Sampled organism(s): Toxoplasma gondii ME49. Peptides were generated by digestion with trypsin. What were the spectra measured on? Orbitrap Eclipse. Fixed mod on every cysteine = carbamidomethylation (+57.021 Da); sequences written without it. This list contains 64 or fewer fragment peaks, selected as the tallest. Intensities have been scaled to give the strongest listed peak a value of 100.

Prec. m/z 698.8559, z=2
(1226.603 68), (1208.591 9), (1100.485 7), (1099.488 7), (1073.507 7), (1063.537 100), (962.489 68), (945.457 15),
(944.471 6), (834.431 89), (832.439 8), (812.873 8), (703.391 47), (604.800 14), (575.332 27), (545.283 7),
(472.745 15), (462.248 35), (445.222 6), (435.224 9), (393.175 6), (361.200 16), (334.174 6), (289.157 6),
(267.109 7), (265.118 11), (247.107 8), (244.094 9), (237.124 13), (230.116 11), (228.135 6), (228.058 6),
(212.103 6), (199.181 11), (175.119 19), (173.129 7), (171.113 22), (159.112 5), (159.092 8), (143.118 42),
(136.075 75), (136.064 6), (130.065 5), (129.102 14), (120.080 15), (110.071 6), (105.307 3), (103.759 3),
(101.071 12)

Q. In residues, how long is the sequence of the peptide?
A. 11 residues long.

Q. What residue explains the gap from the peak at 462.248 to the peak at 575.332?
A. The spacing of 113.084 matches leucine or isoleucine (L/I), whose residue mass is 113.084.

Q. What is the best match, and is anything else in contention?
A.
* AVYTQMQITWR | 99%

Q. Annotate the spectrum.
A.
| m/z | ion |
|---|---|
| 101.071 | imm. Q |
| 136.075 | imm. Y |
| 143.118 | a2 |
| 159.092 | imm. W |
| 171.113 | b2 |
| 175.119 | y1 |
| 212.103 | TQ-H2O internal |
| 230.116 | TQ internal |
| 237.124 | YT-CO internal |
| 247.107 | YT-H2O internal |
| 265.118 | YT internal |
| 334.174 | b3 |
| 361.200 | y2 |
| 393.175 | YTQ internal |
| 435.224 | b4 |
| 445.222 | y3-NH3 |
| 462.248 | y3 |
| 472.745 | y7-H2O²⁺ |
| 575.332 | y4 |
| 604.800 | y9-H2O²⁺ |
| 703.391 | y5 |
| 834.431 | y6 |
| 944.471 | y7-H2O |
| 945.457 | y7-NH3 |
| 962.489 | y7 |
| 1063.537 | y8 |
| 1208.591 | y9-H2O |
| 1226.603 | y9 |